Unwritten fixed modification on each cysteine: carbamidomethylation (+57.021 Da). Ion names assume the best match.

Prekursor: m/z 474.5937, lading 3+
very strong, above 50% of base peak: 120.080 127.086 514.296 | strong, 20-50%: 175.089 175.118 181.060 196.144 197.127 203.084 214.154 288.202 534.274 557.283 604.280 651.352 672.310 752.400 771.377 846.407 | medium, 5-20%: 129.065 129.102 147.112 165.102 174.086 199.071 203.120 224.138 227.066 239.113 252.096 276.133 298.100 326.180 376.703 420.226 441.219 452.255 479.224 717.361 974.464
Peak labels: y4 at 514.296, y2 at 288.202, y6 at 752.400, y1 at 175.118, y5 at 651.352, a2 at 214.154, y9(2+) at 534.274, b2-H2O at 224.138, y5(2+) at 326.180, y6(2+) at 376.703
ID: QLLN[Deamidated]SITHPEIR
Certainty: strong
PTMs: deamidation on N4 | Calculated mass: 1420.7674 Da | Error: -5.7 ppm | Bond coverage: 6 of 11 | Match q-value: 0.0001 | Protein match: Dephospho-CoA kinase domain-containing protein (Dcakd, Q8BHC4) | Protein positions: 81-92 | Species: Mus musculus | Precursor neutral mass: 1420.759 Da

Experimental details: The sample originates from Mus musculus. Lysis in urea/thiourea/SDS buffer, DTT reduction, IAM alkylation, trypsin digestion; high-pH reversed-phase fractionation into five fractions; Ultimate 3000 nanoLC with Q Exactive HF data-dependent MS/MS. Conditions of this sample: material: male germ cells; fraction: fraction 1. Proteins were proteolysed with trypsin. Fragmentation: HCD; instrument: Q Exactive HF.